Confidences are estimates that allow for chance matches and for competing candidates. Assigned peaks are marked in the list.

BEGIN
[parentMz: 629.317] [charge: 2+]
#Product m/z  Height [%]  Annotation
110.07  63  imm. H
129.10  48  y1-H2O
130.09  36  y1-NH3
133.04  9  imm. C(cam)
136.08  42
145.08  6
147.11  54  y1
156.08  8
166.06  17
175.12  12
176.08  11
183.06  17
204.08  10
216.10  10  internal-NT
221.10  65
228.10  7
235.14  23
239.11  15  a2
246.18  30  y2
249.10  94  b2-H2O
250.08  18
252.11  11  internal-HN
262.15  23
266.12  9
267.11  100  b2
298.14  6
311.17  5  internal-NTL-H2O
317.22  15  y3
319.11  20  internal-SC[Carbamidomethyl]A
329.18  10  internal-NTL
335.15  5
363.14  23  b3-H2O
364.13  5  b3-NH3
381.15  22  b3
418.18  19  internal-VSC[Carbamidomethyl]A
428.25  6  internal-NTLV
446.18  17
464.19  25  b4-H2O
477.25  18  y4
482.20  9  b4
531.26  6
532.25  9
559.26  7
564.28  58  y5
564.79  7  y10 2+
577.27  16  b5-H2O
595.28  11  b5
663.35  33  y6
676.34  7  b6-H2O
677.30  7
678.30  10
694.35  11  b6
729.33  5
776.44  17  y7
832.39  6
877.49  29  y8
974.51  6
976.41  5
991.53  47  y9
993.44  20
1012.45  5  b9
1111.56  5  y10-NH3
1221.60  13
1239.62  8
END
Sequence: EHNTLVSC[Carbamidomethyl]AVK
ID confidence: secure
Share of listed intensity explained: 69%
Cleavages seen: 10 of 10
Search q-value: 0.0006
Measured neutral mass: 1256.619 Da
Stretches of unproven order: none

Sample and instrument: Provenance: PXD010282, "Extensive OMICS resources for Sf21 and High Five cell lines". Species listed for the study: Spodoptera frugiperda and Trichoplusia ni. Recorded for this sample: strain: Sf21; material: cells; extract: tryptic peptides, high pH reversed-phase prefractionated; method: MaxQuant Andromeda peak list, HCD FTMS. The protease used was trypsin. Fragment m/z values are singly charged equivalents where a charge could be assigned, and as recorded otherwise.